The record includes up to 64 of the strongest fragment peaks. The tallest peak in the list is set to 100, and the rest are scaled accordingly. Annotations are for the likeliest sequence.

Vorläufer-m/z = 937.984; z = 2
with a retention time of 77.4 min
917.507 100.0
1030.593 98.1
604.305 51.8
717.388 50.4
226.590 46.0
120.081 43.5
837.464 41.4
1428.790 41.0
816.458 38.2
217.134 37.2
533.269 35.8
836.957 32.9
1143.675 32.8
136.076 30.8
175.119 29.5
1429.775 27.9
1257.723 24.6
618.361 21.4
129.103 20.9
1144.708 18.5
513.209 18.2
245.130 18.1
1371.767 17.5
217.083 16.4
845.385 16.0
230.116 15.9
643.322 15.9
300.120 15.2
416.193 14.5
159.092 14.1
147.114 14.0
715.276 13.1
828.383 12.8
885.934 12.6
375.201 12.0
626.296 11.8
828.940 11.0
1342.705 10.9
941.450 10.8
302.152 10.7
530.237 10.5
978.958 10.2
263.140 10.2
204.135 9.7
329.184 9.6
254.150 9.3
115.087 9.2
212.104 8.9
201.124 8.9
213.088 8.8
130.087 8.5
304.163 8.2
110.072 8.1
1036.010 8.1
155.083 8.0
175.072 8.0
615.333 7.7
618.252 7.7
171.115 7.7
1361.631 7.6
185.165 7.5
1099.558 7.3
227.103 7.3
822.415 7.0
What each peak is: 175.119: y1 | 304.163: y2 | 375.201: y3 | 533.269: y5 | 604.305: y6 | 717.388: y7 | 816.458: y8 | 917.507: y9 | 1030.593: y10 | 1143.675: y11 | 1257.723: y12 | 1371.767: y13 | 1428.790: y14 | 836.957: y16^2 | 300.120: b3 | 618.252: b6 | 845.385: b8 | 1342.705: b13 | 715.276: b7-17 | 175.072: a2 | 201.124: TV internal | 212.104: AGT-18 internal | 213.088: DP internal | 217.134: PF-28 internal | 230.116: AGT internal | 245.130: PF internal | 302.152: PFG internal | 416.193: PFGN internal | 530.237: PFGNN internal | 643.322: PFGNNL internal | 120.081: F immonium | 837.464: y16^2 M+1
Best hit: SDPFGNNLLTVIAGTAER
Match probability: 0.99
Modified residues: none
Calculated monoisotopic mass: 1873.9534 Da
Share of listed intensity explained: 67%
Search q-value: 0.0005
Observed mass: 1873.953 Da
Order not shown by the fragments: S1-D2, G14-T15

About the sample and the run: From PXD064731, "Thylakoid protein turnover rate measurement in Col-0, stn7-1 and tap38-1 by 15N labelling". Derived from Arabidopsis thaliana. Thylakoid proteins reduced (TCEP), alkylated (iodoacetamide), trypsin in-solution digest, C18 desalting; nano-LC (Ultimate 3000, PepMap C18) on Orbitrap Exploris 240 with a long acetonitrile gradient; 15N metabolic labelling for turnover. Experimental condition: strain: Col-0; genotype: wild type; treatment: 15N metabolic labelling. Protease: trypsin. Spectra were acquired by HCD fragmentation; the instrument was Orbitrap Exploris 240.